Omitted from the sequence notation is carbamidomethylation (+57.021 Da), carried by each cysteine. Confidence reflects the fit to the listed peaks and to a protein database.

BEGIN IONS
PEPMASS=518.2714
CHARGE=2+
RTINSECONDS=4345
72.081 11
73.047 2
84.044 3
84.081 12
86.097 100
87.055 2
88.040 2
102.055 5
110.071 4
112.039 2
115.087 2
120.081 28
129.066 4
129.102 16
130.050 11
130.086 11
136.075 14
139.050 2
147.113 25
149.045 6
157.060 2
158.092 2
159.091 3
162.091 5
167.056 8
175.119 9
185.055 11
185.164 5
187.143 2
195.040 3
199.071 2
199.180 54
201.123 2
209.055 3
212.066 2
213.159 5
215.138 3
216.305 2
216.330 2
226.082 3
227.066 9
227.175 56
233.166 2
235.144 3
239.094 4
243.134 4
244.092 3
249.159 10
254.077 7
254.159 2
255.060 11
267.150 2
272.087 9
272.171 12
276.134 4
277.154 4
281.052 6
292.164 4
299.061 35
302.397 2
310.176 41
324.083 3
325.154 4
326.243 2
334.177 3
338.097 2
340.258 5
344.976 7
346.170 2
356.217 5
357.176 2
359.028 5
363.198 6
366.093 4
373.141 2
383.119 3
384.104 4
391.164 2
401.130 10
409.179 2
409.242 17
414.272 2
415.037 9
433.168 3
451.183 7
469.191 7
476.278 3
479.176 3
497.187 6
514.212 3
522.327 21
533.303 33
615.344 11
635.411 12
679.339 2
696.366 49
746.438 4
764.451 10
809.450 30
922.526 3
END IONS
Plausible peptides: {"(+42.01)-DNELLVYK": "60%", "another sequence or form": "40%"}
Observed mass: 1034.528 Da
Labelled peaks:
147.113  y(1)
310.176  y(2)
409.242  y(3)
522.327  y(4)
635.411  y(5)
764.451  y(6)
272.087  b(2)
401.130  b(3)
514.212  b(4)
129.102  y(1)-18
130.086  y(1)-17
292.164  y(2)-18
746.438  y(6)-18
254.077  b(2)-18
255.060  b(2)-17
383.119  b(3)-18
384.104  b(3)-17
497.187  b(4)-17
130.050  a(1)
244.092  a(2)
326.243  LLV internal
356.217  ELL internal
357.176  NEL internal
72.081  imm V
84.044  imm E-18
84.081  imm K-17
86.097  imm L/I
87.055  imm N
88.040  imm D
102.055  imm E
136.075  imm Y

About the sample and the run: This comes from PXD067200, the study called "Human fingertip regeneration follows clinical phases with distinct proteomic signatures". The biological source of the sample is Homo sapiens. The sample: material: wound fluid; clinical group: fingertip amputation wound; treatment: silicone finger cap. The peptides come from proteins digested with trypsin. These spectra were measured on Q Exactive HF.